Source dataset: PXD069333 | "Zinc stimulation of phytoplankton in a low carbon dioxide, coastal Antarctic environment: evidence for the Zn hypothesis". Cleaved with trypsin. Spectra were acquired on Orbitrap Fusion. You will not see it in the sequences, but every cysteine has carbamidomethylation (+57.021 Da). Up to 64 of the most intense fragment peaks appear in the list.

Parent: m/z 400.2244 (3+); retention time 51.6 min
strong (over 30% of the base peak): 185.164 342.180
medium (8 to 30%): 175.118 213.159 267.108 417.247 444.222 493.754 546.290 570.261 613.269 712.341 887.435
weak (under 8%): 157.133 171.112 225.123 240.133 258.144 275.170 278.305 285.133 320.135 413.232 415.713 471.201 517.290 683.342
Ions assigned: 275.170 y2, 417.247 y4, 546.290 y5, 683.342 y6, 342.180 y6++, 415.713 y7++, 887.435 y8, 444.222 y8++, 493.754 y9++, 213.159 b2, 258.144 y2-NH3, 185.164 a2, 267.108 internal-HE, 285.133 internal-FH, 471.201 internal-GFHE
Best hit: VIVGFHEAAQK, probability 99%
Mods: none | Matched intensity: 77% | Bonds covered: 7 of 10 | Neutral mass: 1197.651 Da